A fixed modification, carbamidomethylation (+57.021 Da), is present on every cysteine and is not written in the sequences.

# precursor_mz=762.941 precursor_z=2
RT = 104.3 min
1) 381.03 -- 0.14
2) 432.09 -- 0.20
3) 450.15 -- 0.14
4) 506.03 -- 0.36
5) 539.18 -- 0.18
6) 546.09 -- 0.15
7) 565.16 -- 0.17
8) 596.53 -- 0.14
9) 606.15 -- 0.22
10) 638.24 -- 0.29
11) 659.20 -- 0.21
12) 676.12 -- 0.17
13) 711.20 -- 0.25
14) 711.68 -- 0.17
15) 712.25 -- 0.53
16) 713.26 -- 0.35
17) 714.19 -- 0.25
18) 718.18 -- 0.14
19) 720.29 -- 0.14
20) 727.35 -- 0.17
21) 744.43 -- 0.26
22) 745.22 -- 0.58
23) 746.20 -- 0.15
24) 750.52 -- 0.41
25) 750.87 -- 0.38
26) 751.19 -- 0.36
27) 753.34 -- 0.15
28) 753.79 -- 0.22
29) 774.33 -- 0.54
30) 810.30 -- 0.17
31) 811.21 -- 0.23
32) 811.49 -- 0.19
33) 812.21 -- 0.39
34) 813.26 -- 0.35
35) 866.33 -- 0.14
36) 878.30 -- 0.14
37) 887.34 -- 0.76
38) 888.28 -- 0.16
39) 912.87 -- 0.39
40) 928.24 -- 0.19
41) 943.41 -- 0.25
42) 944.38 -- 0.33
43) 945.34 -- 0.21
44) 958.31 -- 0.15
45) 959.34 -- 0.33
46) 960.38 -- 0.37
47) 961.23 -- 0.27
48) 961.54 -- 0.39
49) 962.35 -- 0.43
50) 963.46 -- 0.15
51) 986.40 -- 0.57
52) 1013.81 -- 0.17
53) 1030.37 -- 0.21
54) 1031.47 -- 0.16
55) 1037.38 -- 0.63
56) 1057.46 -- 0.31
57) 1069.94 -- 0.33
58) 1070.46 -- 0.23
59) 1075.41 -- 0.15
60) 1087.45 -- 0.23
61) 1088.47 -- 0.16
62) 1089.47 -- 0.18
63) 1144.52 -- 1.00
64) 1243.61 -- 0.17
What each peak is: 432.09 [y4], 659.20 [y6], 774.33 [y7], 887.34 [y8], 986.40 [y9], 1057.46 [y10], 1144.52 [y11], 1243.61 [y12], 727.35 [y14 2+], 381.03 [b4], 539.18 [b6], 638.24 [b7], 866.33 [b9], 450.15 [b5-H2O], 1075.41 [b11-H2O], 753.79 [precursor-H2O 2+], 888.28 [y8 isotope]
Match: APLVSAVLDNLGLSR [65%]; APLVSAVLDNLGISR [30%]
Mass alone cannot separate the I and L versions.

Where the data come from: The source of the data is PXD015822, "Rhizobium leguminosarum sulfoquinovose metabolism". The sample analysed here came from Rhizobium cf. leguminosarum. The digest was prepared with trypsin. Instrument: LTQ Orbitrap Elite; fragmentation: CID. MS2 resolution: low (0.5 m/z tolerance).